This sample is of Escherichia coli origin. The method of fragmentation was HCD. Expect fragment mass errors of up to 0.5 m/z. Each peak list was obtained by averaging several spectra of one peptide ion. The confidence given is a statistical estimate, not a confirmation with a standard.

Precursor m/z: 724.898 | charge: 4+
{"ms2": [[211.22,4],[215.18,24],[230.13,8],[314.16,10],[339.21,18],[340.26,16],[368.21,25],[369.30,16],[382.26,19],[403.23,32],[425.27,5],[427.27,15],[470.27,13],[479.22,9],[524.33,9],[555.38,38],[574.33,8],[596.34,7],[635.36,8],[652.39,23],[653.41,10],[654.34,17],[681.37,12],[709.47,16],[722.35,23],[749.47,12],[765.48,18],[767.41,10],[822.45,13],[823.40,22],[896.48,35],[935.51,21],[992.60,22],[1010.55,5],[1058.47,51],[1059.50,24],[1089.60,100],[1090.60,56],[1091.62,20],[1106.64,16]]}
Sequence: LLLTNPLGSTELELNAQPGNVQL[Label:13C(6)]VDNK (probable)
Molecular formula: C120[13C]6H212N34O43
Theoretical neutral mass: 2895.5649 Da
Explained intensity: 46%
Taxon: Escherichia coli
Explained peaks: 555.38 (b5), 635.36 (b6-17), 652.39 (b6), 653.41 (b6 M+1), 722.35 (y6), 749.47 (y14-18^2+), 765.48 (b7), 822.45 (b8), 823.40 (y15^2+), 935.51 (y8), 992.60 (y9 or b10-18), 1010.55 (b10), 1089.60 (y10), 1090.60 (y10 M+1)